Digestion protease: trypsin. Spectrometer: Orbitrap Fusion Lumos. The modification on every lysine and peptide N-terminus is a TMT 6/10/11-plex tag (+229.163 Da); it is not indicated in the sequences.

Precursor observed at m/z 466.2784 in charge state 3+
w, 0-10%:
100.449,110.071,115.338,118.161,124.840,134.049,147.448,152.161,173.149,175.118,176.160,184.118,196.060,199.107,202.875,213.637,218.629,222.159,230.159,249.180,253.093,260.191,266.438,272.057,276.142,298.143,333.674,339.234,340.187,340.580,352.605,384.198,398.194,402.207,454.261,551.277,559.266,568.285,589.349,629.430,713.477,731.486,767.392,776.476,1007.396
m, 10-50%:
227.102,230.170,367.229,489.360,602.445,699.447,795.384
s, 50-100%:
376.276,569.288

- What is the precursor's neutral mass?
  Mass (neutral) 1395.813 Da, computed as (m/z − 1.00728) × 3.

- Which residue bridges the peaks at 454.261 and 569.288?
  Observed 115.027, residue mass 115.027, matched to aspartate (D).

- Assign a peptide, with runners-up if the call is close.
  HSDPELLK (99%)

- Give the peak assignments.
  b3 = 569.288, y1 = 376.276, y2 = 489.360, intact tag = 230.170, y3 = 602.445, b5 = 795.384, internal-PE = 227.102, b1 = 367.229, internal-PE-CO = 199.107, b3-H2O = 551.277, b2 = 454.261, a1 = 339.234, a5 = 767.392, b3-H2O 2+ = 276.142, y4-H2O = 713.477, H immonium = 110.071, b4 2+ = 333.674, b1 2+ = 184.118, y4 = 731.486, internal-PEL = 340.187, b2-H2O 2+ = 218.629, b5 2+ = 398.194

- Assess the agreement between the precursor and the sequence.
  With a calculated m/z of 466.2782, the error comes to +0.4 ppm.